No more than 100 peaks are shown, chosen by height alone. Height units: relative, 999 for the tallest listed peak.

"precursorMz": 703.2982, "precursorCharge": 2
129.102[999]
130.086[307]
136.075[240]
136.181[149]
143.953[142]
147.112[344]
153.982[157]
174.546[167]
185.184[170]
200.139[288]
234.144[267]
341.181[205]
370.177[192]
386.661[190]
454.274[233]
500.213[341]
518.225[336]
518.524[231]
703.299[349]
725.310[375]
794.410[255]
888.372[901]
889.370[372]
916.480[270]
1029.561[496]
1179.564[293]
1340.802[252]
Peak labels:
ion	m/z
y(1)-H2O	129.102
y(7)	888.372
y(6)	725.310
y(7) 13C	889.370
p++	703.299
y(1)	147.112
b(4)-H2O	500.213
b(4)	518.225
y(1)-NH3	130.086
y(2)	234.144
immonium Y	136.075
Assignment: [-17.0265]-QDKYYNDDFSK
Certainty: good
Alternatives: nothing close
PTMs: cyclisation to pyroglutamate on the N-terminus
Formula: C63H84N14O23
Calculated mass: 1404.5834 Da
Precursor error: -1.1 ppm
Species: Flavobacterium johnsoniae
Observed mass: 1404.582 Da
Residues the ladder does not order: Q1-Y4, N6-F9

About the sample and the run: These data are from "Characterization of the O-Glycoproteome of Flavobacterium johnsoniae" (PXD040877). Sample: Flavobacterium johnsoniae UW101. The proteins underwent trypsin digestion. Note that the instrument was Orbitrap Fusion Lumos.